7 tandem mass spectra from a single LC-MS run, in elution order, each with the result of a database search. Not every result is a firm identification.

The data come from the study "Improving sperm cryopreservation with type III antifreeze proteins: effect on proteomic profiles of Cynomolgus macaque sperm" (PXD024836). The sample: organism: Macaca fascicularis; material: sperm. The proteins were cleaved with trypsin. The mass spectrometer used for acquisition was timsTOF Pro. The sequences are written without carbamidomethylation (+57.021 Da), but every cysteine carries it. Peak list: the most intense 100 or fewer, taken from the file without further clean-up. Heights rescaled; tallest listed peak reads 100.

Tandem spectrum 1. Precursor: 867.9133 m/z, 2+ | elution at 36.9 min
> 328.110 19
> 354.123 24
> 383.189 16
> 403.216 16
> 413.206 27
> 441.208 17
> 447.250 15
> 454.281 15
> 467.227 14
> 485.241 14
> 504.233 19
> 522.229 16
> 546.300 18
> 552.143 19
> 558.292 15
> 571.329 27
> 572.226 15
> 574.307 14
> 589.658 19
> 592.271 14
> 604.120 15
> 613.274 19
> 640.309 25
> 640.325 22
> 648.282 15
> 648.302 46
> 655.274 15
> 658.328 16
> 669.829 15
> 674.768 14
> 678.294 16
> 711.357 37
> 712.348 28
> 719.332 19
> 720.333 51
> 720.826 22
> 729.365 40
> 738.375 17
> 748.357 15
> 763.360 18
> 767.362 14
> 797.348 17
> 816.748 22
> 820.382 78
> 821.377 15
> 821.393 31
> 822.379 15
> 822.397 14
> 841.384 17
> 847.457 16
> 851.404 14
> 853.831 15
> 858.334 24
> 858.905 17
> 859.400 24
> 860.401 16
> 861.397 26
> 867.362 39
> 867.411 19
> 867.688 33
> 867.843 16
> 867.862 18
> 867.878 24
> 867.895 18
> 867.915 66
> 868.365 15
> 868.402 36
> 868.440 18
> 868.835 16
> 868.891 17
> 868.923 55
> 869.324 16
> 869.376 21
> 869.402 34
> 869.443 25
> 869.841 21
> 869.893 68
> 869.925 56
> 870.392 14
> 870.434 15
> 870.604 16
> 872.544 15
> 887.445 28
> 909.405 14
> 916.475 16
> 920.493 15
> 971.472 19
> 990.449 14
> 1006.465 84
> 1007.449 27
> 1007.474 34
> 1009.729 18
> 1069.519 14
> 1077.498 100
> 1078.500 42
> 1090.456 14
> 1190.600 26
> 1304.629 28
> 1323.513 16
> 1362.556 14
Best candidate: ETSINLAWTAGSNNTR
Estimated confidence: very high
Lower-ranked matches: none
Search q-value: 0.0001
Cleavage: one end was not made by the enzyme
Fragment matches: 413.206 [b4-H2O], 640.325 [b6-H2O], 648.302 [y6], 658.328 [b6], 711.357 [b7-H2O], 712.348 [b7-NH3], 719.332 [y7], 729.365 [b7], 820.382 [y8], 821.393 [y8 M+1], 822.397 [y8 M+2], 858.905 [parent-H2O²⁺], 859.400 [parent-NH3²⁺], 867.915 [parent²⁺], 1006.465 [y9], 1007.474 [y9 M+1], 1069.519 [b10-H2O], 1077.498 [y10], 1078.500 [y10 M+1], 1190.600 [y11], 1304.629 [y12]

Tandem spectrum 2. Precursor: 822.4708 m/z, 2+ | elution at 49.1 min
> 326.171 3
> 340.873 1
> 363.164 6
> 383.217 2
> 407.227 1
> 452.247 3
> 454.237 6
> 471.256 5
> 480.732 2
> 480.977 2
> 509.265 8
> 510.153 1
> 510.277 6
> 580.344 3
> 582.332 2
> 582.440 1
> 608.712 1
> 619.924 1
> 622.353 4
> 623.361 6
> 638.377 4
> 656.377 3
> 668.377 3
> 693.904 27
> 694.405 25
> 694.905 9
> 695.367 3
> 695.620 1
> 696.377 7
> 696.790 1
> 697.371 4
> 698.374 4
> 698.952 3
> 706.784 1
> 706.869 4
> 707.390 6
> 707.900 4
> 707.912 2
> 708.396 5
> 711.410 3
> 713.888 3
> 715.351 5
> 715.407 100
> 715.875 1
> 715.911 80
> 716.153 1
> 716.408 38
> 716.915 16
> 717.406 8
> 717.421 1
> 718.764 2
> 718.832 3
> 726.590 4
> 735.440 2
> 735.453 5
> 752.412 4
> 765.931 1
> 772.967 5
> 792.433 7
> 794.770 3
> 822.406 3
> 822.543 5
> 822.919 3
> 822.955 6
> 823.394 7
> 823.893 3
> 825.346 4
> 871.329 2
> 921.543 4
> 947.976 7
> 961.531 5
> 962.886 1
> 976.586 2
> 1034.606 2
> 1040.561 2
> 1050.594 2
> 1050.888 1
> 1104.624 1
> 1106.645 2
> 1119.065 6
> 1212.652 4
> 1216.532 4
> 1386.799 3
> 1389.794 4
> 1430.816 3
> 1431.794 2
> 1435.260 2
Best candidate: TIPGK[Carbamyl]QQLLIGAYAK
Estimated confidence: low
Lower-ranked matches: [Carbamyl]-TIPGKQQLLIGAYAK [low]
The fragments leave the site open.
Fragment matches (best match): 363.164 [internal-GAYA], 452.247 [y4], 454.237 [internal-PGK[Carbamyl]Q], 509.265 [y5], 622.353 [y6], 623.361 [b12-H2O²⁺], 638.377 [y11²⁺], 668.377 [b6], 715.407 [y13²⁺], 715.911 [y13²⁺ M+1], 716.408 [y13²⁺ M+2], 716.915 [y13²⁺ M+3], 735.440 [y7], 976.586 [y9], 1104.624 [y10]

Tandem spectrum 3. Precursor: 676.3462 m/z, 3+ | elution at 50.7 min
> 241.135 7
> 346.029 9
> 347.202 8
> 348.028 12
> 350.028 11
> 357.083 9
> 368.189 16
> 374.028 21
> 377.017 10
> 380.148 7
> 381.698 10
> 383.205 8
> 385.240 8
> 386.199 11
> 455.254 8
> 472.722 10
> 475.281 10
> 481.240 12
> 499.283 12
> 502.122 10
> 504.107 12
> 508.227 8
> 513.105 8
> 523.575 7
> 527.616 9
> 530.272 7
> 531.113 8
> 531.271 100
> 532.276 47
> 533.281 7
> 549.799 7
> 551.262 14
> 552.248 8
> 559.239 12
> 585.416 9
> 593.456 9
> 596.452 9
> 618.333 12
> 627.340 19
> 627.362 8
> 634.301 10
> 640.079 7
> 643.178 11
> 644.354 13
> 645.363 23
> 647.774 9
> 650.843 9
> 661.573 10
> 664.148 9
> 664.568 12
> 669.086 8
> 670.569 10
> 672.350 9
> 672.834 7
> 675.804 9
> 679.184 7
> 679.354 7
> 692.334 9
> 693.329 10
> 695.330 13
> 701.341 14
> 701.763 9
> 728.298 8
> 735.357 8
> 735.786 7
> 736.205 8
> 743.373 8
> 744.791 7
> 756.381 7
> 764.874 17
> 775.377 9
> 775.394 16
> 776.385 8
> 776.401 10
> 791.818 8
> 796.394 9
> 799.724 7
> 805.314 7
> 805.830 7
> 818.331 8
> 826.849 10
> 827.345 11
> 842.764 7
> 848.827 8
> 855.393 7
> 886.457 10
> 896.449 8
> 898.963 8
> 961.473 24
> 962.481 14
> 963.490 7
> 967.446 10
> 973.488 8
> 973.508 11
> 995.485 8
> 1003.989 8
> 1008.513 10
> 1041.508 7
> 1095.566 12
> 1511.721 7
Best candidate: no reliable match

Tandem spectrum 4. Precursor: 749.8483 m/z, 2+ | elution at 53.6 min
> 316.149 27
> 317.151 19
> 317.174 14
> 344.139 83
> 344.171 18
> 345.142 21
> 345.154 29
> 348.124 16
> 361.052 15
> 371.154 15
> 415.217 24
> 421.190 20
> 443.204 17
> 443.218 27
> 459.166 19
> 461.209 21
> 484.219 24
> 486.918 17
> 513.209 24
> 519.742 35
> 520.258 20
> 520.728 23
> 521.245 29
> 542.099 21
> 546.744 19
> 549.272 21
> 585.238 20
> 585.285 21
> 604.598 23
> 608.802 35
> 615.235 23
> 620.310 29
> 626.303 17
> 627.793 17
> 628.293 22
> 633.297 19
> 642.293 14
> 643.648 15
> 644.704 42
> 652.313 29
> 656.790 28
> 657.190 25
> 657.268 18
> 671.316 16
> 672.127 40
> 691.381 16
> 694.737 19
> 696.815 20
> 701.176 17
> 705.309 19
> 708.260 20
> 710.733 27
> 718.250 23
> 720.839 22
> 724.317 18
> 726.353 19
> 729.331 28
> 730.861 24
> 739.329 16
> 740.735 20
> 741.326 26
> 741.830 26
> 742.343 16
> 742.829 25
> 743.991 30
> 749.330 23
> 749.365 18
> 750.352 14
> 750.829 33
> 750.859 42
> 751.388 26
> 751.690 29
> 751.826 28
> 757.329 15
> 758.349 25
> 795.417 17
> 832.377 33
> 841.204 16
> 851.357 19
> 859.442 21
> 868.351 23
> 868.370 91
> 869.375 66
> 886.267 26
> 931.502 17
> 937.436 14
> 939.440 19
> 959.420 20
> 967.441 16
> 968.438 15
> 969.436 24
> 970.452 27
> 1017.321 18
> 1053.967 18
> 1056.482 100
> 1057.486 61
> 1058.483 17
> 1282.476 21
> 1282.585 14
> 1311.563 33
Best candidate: DDIVPWHTSMQVA
Estimated confidence: low
Lower-ranked matches: none
Fragment matches: 316.149 [a3], 317.174 [y3], 344.139 [b3], 345.142 [b3 M+1], 415.217 [a4], 443.218 [b4], 519.742 [y9-H2O²⁺], 626.303 [y11-NH3²⁺], 696.815 [b12-NH3²⁺], 726.353 [b6], 741.326 [parent-NH3²⁺], 741.830 [parent-NH3²⁺ M+1], 959.420 [y8], 1056.482 [y9], 1057.486 [y9 M+1], 1058.483 [y9 M+2]

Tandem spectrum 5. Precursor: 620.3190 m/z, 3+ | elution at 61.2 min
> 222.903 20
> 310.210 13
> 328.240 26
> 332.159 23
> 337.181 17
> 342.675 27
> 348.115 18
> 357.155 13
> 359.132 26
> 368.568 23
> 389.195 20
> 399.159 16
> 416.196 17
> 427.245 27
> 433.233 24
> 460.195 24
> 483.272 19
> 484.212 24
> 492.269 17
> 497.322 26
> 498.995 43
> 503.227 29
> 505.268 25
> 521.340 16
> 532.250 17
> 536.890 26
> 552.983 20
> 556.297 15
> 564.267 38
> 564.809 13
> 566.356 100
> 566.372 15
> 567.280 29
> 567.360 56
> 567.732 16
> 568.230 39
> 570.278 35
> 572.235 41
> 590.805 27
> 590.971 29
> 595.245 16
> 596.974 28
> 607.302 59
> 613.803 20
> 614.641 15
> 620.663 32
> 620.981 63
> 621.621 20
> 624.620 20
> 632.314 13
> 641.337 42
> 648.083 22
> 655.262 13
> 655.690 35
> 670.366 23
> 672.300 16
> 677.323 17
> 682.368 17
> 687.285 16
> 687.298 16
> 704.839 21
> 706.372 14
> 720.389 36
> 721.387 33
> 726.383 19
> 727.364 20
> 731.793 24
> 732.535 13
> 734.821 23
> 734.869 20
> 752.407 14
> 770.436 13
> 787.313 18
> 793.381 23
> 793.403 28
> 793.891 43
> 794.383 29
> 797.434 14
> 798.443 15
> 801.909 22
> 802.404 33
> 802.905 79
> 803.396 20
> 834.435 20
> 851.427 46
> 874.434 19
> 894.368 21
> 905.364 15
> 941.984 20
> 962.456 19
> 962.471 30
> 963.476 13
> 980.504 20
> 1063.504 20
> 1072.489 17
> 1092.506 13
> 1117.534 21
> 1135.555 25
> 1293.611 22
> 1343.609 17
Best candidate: AGKPVICAT[Dehydrated]QMLESMIK
Estimated confidence: high
Lower-ranked matches: none
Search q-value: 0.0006
Fragment matches: 337.181 [b4-NH3], 566.372 [b6], 567.280 [y10²⁺], 570.278 [b11²⁺], 607.302 [y5], 614.641 [parent-NH3³⁺], 720.389 [y6], 721.387 [y6 M+1], 726.383 [b7], 734.869 [b14²⁺], 793.403 [y14-NH3²⁺], 797.434 [b8], 801.909 [y14²⁺], 802.404 [y14²⁺ M+1], 851.427 [y7], 962.471 [y8-NH3], 963.476 [y8-NH3 M+1], 1293.611 [y11]

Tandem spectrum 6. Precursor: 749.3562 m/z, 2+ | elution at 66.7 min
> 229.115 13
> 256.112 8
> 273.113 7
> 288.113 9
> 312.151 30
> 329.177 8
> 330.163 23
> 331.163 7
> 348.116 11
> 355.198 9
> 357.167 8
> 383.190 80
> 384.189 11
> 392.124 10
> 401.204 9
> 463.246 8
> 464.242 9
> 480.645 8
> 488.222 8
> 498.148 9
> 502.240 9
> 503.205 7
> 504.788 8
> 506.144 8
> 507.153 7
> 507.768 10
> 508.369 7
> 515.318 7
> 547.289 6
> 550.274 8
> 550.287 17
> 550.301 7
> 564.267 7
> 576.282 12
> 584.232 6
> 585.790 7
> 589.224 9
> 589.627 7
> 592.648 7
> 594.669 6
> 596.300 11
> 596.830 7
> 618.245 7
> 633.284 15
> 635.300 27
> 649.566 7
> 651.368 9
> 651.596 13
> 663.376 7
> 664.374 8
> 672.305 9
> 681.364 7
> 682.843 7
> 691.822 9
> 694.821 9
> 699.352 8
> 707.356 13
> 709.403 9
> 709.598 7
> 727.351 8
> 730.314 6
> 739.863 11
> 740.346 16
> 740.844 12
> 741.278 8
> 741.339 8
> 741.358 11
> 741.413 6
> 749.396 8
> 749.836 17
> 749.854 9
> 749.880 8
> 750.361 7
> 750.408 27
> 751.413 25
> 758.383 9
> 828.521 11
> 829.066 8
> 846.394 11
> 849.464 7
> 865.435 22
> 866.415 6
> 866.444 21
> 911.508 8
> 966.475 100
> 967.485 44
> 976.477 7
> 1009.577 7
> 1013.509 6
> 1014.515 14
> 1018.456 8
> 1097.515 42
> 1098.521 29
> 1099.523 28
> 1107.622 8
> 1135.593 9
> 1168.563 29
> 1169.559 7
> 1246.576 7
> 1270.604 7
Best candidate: DITAMTN[Deamidated]SLFIDR
Estimated confidence: high
Lower-ranked matches: none
Fragment matches: 229.115 [b2], 273.113 [y2-NH3], 312.151 [b3-H2O], 330.163 [b3], 383.190 [b4-H2O], 401.204 [b4], 550.301 [y4], 576.282 [y10-NH3²⁺], 633.284 [b6], 635.300 [y11²⁺], 663.376 [y5], 682.843 [y12-H2O²⁺], 730.314 [b7-H2O], 740.346 [parent-H2O²⁺], 740.844 [parent-H2O²⁺ M+1], 741.339 [parent-H2O²⁺ M+2], 865.435 [y7], 866.444 [y7 M+1], 966.475 [y8], 967.485 [y8 M+1], 1097.515 [y9], 1098.521 [y9 M+1], 1099.523 [y9 M+2], 1168.563 [y10], 1169.559 [y10 M+1]

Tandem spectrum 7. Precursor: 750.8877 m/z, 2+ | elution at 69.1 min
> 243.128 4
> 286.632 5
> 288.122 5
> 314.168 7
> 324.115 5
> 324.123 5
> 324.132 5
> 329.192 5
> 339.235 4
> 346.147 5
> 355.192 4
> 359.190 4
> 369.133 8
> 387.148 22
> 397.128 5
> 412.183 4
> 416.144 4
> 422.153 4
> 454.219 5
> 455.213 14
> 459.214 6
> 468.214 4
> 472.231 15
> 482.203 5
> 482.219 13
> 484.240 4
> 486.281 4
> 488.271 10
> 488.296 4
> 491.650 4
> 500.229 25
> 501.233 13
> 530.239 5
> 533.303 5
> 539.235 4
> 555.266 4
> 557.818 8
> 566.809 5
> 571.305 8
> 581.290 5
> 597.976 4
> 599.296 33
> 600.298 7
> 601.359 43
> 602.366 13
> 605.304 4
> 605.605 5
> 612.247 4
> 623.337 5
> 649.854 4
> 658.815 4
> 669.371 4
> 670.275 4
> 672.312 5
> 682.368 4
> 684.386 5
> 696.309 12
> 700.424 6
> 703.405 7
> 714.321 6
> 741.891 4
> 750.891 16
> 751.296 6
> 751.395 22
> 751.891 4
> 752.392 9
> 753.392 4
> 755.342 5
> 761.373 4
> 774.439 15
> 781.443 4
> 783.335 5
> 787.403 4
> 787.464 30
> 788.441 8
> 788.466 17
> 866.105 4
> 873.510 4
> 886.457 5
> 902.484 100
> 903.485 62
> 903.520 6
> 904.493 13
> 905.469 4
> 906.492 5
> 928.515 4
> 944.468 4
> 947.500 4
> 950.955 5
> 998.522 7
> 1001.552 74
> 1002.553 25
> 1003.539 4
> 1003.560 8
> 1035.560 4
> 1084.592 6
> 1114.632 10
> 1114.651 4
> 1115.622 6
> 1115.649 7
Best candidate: EGAELVDSVLDVVR
Estimated confidence: very high
Lower-ranked matches: none
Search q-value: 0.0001
Cleavage: one end was not made by the enzyme
Fragment matches: 314.168 [internal-AEL], 369.133 [b4-H2O], 387.148 [b4], 472.231 [a5], 482.219 [b5-H2O], 488.271 [y4], 500.229 [b5], 501.233 [b5 M+1], 557.818 [y10²⁺], 571.305 [a6], 581.290 [b6-H2O], 599.296 [b6], 600.298 [b6 M+1], 601.359 [y5], 602.366 [y5 M+1], 696.309 [b7-H2O], 700.424 [y6], 714.321 [b7], 741.891 [parent-H2O²⁺], 750.891 [parent²⁺], 751.395 [parent²⁺ M+1], 751.891 [parent²⁺ M+2], 783.335 [b8-H2O], 787.464 [y7], 788.466 [y7 M+1], 902.484 [y8], 903.485 [y8 M+1], 904.493 [y8 M+2], 1001.552 [y9], 1002.553 [y9 M+1], 1003.560 [y9 M+2], 1114.651 [y10]